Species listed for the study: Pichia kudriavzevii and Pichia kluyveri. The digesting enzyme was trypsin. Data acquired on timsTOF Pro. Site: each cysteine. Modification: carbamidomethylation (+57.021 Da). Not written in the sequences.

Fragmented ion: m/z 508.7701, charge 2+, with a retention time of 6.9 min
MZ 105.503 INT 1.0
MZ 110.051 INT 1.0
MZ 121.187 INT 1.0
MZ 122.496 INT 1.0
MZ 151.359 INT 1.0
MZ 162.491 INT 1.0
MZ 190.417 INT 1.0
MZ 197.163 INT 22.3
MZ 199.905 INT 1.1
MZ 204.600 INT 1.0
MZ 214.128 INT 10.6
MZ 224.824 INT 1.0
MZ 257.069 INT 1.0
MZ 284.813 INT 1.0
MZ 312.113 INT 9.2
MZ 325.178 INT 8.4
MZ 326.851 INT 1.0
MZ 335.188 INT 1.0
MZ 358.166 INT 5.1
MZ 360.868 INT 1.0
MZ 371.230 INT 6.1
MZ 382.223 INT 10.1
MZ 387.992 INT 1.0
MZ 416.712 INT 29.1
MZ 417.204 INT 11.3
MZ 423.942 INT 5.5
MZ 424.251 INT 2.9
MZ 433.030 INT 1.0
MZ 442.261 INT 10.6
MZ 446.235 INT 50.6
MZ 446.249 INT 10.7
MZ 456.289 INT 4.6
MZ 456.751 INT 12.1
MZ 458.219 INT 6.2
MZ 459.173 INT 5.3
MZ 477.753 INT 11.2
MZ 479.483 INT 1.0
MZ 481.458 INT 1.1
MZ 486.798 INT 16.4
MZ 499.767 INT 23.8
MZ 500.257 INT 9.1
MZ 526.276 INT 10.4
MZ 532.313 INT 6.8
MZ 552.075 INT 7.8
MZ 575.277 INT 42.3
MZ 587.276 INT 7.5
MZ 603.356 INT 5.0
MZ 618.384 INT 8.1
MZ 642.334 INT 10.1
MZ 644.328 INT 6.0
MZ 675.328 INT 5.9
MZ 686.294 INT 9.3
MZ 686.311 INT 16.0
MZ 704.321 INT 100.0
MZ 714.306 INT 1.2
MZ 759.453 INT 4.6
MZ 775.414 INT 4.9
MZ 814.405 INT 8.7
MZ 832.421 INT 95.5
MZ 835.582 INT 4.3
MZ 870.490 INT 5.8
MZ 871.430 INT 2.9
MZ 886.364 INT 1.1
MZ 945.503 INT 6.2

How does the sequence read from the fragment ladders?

Precursor: m/z 508.7701; charge: 2+; neutral mass: 1015.526 Da.

Reading from the C-terminal end, the y series starts at water plus a proton (19.018):
y ion 446.235: +427.217 = residues not identified by this step
y ion 575.277: +129.042 = E
y ion 704.321: +129.044 = E
y ion 832.421: +128.100 = K
y ion 945.503: +113.082 = L/I
Subtracting the last y ion from MH+: 71.03 = A

From the N-terminus, the b series, with one proton (1.007) as its origin:
b ion 442.261: +441.254 = residues not identified by this step
b ion 642.334: +200.073 = a gap that could be A + E
Going from the last b ion to the whole peptide (MH+ minus water): 356.19 = residues not identified by this step

Across the two ladders, b 642.334 to the complement of y 446.235: 71.03 = A

From these steps alone: ALKEEA[gap 356.19]. Any L could be I.

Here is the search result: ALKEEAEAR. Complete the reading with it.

Gap 356.19 -> EAR (356.181)
Peptide mass: 1015.530 Da (calculated).

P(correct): 99%
Peak labels: {"y3-NH3": 358.166, "internal-LKE": 371.230, "y7++": 416.712, "b4-H2O": 424.251, "b4": 442.261, "y4": 446.235, "internal-EEAE": 459.173, "prec-H2O++": 499.767, "prec-NH3++": 500.257, "y5": 575.277, "b6": 642.334, "y6-H2O": 686.311, "y6": 704.321, "y7-H2O": 814.405, "y7": 832.421, "y8": 945.503}